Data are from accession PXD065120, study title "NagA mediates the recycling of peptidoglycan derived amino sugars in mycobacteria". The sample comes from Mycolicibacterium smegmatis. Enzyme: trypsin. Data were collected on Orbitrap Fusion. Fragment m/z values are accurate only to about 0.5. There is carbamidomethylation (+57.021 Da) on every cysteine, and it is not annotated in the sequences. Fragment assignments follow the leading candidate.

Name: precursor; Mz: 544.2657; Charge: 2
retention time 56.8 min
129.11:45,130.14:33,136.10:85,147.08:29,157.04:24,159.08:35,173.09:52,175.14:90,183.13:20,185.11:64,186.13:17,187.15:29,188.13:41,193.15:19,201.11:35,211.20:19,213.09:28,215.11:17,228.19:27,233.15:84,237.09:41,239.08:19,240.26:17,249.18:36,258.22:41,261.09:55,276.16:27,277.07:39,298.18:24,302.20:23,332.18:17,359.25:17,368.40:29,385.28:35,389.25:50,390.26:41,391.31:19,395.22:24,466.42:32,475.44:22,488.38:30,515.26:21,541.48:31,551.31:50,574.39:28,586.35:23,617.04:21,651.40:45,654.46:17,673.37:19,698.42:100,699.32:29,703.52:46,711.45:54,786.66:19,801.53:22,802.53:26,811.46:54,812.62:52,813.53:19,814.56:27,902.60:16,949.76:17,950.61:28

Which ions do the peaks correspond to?
175.14 -> y1, 395.22 -> y3, 551.31 -> y5, 276.16 -> y5^2, 698.42 -> y6, 811.46 -> y7, 277.07 -> b2, 157.04 -> y1-H2O, 249.18 -> a2, 136.10 -> imm. Y, 699.32 -> y6 iso1

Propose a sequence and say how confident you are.
1. M[+15.9949]EIFGVGYR, 0.99

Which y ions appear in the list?
y1, y3, y5, y6 and y7.

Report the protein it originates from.
Large ribosomal subunit protein uL6 (rplF, A0QSG4), residues 88 to 96.

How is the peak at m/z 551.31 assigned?
The peak at m/z 551.31 is y5: the last 5 residues (GVGYR), charge 1+.

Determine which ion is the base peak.
At m/z 698.42: y6, corresponding to the last 6 residues (FGVGYR), charge 1+.